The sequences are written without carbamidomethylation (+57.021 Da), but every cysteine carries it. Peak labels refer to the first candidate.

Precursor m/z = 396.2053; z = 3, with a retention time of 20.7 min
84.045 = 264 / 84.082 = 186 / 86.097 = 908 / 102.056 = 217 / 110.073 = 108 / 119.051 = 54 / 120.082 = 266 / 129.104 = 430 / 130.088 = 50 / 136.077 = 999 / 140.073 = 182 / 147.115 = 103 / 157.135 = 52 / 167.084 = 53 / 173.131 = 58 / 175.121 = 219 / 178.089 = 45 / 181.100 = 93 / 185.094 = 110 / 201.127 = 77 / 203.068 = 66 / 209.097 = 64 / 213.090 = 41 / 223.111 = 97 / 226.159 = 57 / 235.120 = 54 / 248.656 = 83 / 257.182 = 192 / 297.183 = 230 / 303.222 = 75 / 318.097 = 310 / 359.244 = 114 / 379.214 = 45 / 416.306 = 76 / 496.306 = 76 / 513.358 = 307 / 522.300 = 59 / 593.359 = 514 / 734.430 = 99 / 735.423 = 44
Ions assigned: 86.097 imm L/I; 110.073 imm H; 136.077 imm Y; 175.121 y1; 203.068 internal SD; 223.111 a2; 235.120 internal PH; 248.656 y4^2; 297.183 y5^2; 318.097 internal SDD; 359.244 y3; 496.306 y4; 593.359 y5
Peptide candidates: {"YSDDIPHALR": "75%"}

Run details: Sample: Homo sapiens. Experimental condition: strain: HK-2; material: cells. Proteolysis was carried out with trypsin. Instrument: Q Exactive; fragmentation: HCD.